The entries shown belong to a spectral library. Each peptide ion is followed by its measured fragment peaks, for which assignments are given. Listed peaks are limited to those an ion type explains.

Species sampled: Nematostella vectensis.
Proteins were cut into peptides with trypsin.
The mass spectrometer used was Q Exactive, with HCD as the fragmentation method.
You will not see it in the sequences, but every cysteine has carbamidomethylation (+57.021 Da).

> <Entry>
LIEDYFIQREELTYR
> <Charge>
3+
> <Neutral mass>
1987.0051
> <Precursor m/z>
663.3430
| peak_mz | rel_int | assignment |
| ---: | ---: | ---: |
| 158.092 | 2 | y1-NH3 |
| 175.119 | 12 | y1 |
| 199.180 | 48 | a2 |
| 215.139 | 4 | int. LT |
| 227.175 | 11 | b2 |
| 243.134 | 2 | int. IE |
| 245.077 | 3 | int. ED |
| 408.141 | 1 | int. EDY |
| 547.783 | 4 | y8^2 |
| 552.314 | 5 | y4 |
| 604.324 | 7 | y9^2 |
| 677.859 | 10 | y10^2 |
| 681.355 | 3 | y5 |
| 759.390 | 43 | y11^2 |
| 810.399 | 4 | y6 |
| 816.903 | 24 | y12^2 |
| 872.412 | 7 | y13-H2O^2 |
| 872.919 | 12 | y13-NH3^2 |
| 881.425 | 100 | y13^2 |
| 937.967 | 17 | y14^2 |
| 1077.533 | 3 | y8-NH3 |
| 1190.625 | 3 | y9-NH3 |
Confidence: almost certain, 99%

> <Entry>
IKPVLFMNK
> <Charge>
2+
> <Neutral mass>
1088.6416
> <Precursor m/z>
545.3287
| peak_mz | rel_int | assignment |
| ---: | ---: | ---: |
| 84.081 | 9 | K-NH3 immonium |
| 86.097 | 13 | L/I immonium |
| 104.053 | 1 | M immonium |
| 129.102 | 100 | y1-H2O |
| 147.113 | 3 | y1 |
| 242.186 | 7 | b2 |
| 261.157 | 2 | y2 |
| 310.212 | 4 | int. PVL |
| 392.197 | 5 | y3 |
| 424.739 | 9 | y7^2 |
| 457.280 | 3 | int. PVLF |
| 539.265 | 4 | y4 |
| 652.350 | 5 | y5 |
| 848.469 | 20 | y7 |
Confidence: almost certain, 99%